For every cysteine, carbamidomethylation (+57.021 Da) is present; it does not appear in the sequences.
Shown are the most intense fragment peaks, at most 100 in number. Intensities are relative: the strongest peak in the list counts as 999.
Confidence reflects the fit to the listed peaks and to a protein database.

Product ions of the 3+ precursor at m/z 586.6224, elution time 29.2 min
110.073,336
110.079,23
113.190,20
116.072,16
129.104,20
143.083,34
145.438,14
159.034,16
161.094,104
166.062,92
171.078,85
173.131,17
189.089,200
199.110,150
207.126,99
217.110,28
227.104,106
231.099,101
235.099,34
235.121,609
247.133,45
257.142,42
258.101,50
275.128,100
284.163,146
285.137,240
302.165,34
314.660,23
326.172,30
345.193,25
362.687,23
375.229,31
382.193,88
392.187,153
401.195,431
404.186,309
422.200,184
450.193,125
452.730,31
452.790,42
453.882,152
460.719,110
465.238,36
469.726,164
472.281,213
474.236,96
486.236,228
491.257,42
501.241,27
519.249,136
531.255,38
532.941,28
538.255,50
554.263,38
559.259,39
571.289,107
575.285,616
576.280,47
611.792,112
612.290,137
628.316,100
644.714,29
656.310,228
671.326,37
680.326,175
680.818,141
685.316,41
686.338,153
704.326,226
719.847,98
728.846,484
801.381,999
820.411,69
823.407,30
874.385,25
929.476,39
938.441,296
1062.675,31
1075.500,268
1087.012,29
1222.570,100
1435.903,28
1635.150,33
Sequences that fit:
#1 TSLPHFHHPETSRPD (confident, 99%)
PTMs: none | Formula: C77H112N24O24 | Theoretical neutral mass: 1756.8281 Da | Share of listed intensity explained: 79% | Protein match: Dematin (DMTN, Q08495) | Protein positions: 123-137 | Precursor neutral mass: 1756.845 Da
Fragment assignments: y7 (801.381) | y5 (575.285) | int. PH (235.121) | y12++ (728.846) | y7++ (401.195) | imm(H) (110.073) | y8 (938.441) | y9 (1075.500) | int. HF (285.137) | int. PHFHH (656.310) | y12+++ (486.236) | y6 (704.326) | b2 (189.089) | int. HFH (422.200) | y11++ (680.326) | y8++ (469.726) | b12++ (686.338) | y7-H2O++ (392.187) | int. PE-CO (199.110) | b3-H2O (284.163) | y10++ 13C (612.290) | int. PHFH (519.249) | y10++ (611.792) | y8-H2O++ (460.719) | int. PETSR (571.289) | int. PE (227.104) | a2 (161.094) | y2 (231.099) | y10 (1222.570) | int. HH (275.128) | int. PH-CO (207.126) | y12-H2O++ (719.847) | y4 (474.236) | int. PHF (382.193) | b2-H2O (171.078) | b7 (820.411) | y9++ (538.255) | int. HH-CO (247.133) | int. HF-CO (257.142) | int. HFHH (559.259) | int. TSR (345.193)

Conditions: The origin of the sample is Homo sapiens. Precursor fragmentation: HCD.